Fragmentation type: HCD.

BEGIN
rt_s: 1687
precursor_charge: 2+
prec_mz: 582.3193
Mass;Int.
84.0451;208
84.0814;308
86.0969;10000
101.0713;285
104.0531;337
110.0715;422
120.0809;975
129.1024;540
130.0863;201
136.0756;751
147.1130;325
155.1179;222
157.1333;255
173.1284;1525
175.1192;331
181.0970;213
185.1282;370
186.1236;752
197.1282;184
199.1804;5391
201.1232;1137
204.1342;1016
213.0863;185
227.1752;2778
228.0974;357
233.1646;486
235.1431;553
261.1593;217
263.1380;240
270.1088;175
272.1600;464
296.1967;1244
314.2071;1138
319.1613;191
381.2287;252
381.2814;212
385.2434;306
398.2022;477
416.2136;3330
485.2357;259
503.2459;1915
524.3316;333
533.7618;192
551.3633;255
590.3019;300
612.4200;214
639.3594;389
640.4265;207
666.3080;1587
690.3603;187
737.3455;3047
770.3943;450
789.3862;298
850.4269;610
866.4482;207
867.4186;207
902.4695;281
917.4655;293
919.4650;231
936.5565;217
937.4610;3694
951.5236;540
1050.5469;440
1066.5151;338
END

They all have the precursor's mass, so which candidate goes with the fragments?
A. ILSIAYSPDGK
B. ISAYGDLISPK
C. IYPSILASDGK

A.

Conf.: very high
Peak labels: 86.0969 = immonium L/I, 199.1804 = a2, 937.4610 = y9, 416.2136 = y4, 737.3455 = y7, 227.1752 = b2, 503.2459 = y5, 666.3080 = y6, 173.1284 = int(LS-CO), 296.1967 = b3-H2O, 314.2071 = b3, 201.1232 = int(LS), 204.1342 = y2, 186.1236 = y2-H2O, 136.0756 = immonium Y, 850.4269 = y8, 129.1024 = y1-H2O, 398.2022 = y4-H2O, 272.1600 = int(SIA), 1050.5469 = y10, 185.1282 = int(IA), 147.1130 = y1, 84.0814 = immonium K-NH3, 385.2434 = int(LSIA), 485.2357 = y5-H2O, 157.1333 = int(IA-CO), 130.0863 = y1-NH3, 319.1613 = y3, 213.0863 = int(PD), 270.1088 = int(PDG)